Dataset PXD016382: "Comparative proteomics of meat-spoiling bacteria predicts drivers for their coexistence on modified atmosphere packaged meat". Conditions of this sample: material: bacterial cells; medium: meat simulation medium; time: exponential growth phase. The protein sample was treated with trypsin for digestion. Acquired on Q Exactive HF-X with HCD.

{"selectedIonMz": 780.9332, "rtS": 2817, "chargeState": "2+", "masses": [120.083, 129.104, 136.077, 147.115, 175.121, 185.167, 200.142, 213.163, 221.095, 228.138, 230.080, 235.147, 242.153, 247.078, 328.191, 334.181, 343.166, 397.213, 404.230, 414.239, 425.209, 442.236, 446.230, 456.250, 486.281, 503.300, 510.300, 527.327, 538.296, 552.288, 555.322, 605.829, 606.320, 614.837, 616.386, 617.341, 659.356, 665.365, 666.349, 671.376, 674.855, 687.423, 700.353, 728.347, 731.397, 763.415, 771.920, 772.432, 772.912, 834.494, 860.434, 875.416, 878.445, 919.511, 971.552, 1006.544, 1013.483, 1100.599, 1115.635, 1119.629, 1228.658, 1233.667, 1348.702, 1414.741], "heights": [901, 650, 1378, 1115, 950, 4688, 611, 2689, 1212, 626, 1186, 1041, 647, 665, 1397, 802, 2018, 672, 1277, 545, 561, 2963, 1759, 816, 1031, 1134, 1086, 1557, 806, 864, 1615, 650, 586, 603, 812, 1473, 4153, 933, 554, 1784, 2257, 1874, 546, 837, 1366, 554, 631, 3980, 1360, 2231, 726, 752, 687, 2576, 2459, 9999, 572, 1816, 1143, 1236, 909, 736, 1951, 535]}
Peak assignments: 147.115 y1 +K, 446.230 y4 +PSD, 659.356 y6 +GR, 919.511 y8 +FI, 1006.544 y9 +S, 1119.629 y10 +I, 1233.667 y11 +N, 617.341 y11^2, 1348.702 y12 +D, 674.855 y12^2, 731.397 y13^2 +L, 213.163 b2 +VL, 328.191 b3 +D, 442.236 b4 +N, 555.322 b5 +I, 1115.635 b10, 1414.741 b13 +PSD, 129.104 y1-H2O, 425.209 b4-NH3, 538.296 b5-NH3, 185.167 a2, 414.239 a4, 527.327 a5, 771.920 parent-H2O^2, 200.142 internal-NI-CO, 228.138 internal-NI, 230.080 internal-DN, 343.166 internal-LDN, 456.250 internal-LDNI, 120.083 Imm-F
Candidates:
- VLDNISFIGRPSDK	99%
Modifications: none
Elemental formula: C69H113N19O22
Calculated monoisotopic mass: 1559.8308 Da
Mass error: +13.5 ppm
Matched intensity: 59%
Bonds covered: 9 of 13
Protein's organism: Leuconostoc gasicomitatum
Stretches of unproven order: F7-I8, G9-R10, P11-D13
Further peaks fit a co-eluting peptide: GYLQEHFAIVGTAR/2 at m/z 781.42, with 175.121 y1, 221.095 b2, 334.181 b3, 404.230 y4, 503.300 y5, 616.386 y6, 687.423 y7, 728.347 b6, 834.494 y8, 875.416 b7, 971.552 y9, 1100.599 y10, 1228.658 y11